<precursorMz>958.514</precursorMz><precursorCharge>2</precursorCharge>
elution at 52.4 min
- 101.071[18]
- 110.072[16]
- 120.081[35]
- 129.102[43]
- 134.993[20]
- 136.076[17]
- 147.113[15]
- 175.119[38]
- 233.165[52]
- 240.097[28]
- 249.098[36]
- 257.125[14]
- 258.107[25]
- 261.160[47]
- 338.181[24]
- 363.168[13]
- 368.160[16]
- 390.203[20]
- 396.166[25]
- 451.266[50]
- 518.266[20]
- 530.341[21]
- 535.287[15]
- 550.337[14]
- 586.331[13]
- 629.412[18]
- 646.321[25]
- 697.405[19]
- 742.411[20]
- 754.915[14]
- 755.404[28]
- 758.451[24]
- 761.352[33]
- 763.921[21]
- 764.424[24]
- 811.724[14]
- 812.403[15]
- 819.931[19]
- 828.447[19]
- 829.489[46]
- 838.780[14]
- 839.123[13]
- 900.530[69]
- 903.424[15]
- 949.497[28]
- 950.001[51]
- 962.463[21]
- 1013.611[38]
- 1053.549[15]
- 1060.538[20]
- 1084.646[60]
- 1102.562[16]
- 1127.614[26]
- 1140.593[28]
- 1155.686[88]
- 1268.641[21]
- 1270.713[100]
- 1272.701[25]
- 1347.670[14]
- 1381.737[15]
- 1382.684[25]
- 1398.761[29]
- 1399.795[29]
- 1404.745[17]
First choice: FLEQQN[+0.9840]AALAAEVNRLK 99%
Modified residues: deamidation on N6; Intensity explained: 60%; Backbone bonds with an ion: 13 of 16; Taxon: Homo sapiens; Order not shown by the fragments: F1-L2, N14-L16
Matched peaks: immonium Q at 101.071; immonium F at 120.081; y1-H2O at 129.102; y1 at 147.113; a2 at 233.165; internal-EQ-H2O at 240.097; internal-QQ at 257.125; internal-EQ at 258.107; b2 at 261.160; b3 at 390.203; b4 at 518.266; y4 at 530.341; y5 at 629.412; b5 at 646.321; y14-H2O 2+ at 754.915; y14-NH3 2+ at 755.404; y6 at 758.451; b6 at 761.352; y14 2+ at 763.921; y14 2+ isotope at 764.424; y15 2+ at 828.447; y7 at 829.489; y8 at 900.530; b8 at 903.424; parent-NH3 2+ at 950.001; y9 at 1013.611; y10 at 1084.646; y11 at 1155.686; y12 at 1270.713; y13-NH3 at 1381.737; y13 at 1398.761

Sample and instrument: Source species: Homo sapiens. Sample details: run type: fraction series; material: ureter tissue; clinical group: healthy; extract: whole tissue protein extract, OFFGel isoelectric focusing prefractionation, tryptic digest; method: Q Exactive, 120 min reversed-phase gradient, DDA; fraction: OFFGel fraction 3. For digestion, trypsin was used. Fragmentation by HCD.